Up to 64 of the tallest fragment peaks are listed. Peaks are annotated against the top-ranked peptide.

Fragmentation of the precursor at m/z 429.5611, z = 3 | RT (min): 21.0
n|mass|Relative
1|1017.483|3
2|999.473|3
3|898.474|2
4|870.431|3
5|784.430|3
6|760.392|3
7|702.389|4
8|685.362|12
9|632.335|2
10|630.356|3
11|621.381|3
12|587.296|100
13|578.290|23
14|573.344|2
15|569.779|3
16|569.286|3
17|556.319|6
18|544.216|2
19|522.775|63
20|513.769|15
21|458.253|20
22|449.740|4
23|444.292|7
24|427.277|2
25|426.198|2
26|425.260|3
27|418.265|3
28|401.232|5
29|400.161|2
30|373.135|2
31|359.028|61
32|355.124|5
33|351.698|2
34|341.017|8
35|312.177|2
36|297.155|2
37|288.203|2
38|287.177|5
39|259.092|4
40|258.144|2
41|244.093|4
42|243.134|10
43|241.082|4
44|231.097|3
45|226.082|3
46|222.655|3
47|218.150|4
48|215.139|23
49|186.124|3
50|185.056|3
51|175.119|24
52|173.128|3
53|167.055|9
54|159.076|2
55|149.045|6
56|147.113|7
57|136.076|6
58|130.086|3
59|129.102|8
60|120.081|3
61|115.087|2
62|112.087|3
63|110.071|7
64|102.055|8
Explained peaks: 102.055 -> E immonium, 112.087 -> R-NH3 immonium, 175.119 -> y1, 215.139 -> a2, 222.655 -> y3++, 226.082 -> int EN-H2O, 231.097 -> int EE-CO, 241.082 -> int EE-H2O, 243.134 -> b2, 244.093 -> int EN, 259.092 -> int EE, 287.177 -> y4++, 351.698 -> y5++, 355.124 -> int EEN-H2O, 373.135 -> int EEN, 401.232 -> y6++, 427.277 -> y3-NH3, 449.740 -> y7-NH3++, 458.253 -> y7++, 513.769 -> y8-H2O++, 522.775 -> y8++, 556.319 -> y4-NH3, 573.344 -> y4, 578.290 -> y9-H2O++, 587.296 -> y9++, 685.362 -> y5-NH3, 702.389 -> y5, 784.430 -> y6-NH3, 898.474 -> y7-NH3
Sequence: IEENVEELRR
Confidence in the match: 99%
Close rivals: nothing close
PTMs: none | Chemical formula: C53H91N17O20 | Matched intensity: 66% | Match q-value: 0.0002 | Measured neutral mass: 1285.661 Da | Order taken from the database: L8-R9

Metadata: For digestion, trypsin was used. Source instrument: Q Exactive HF-X.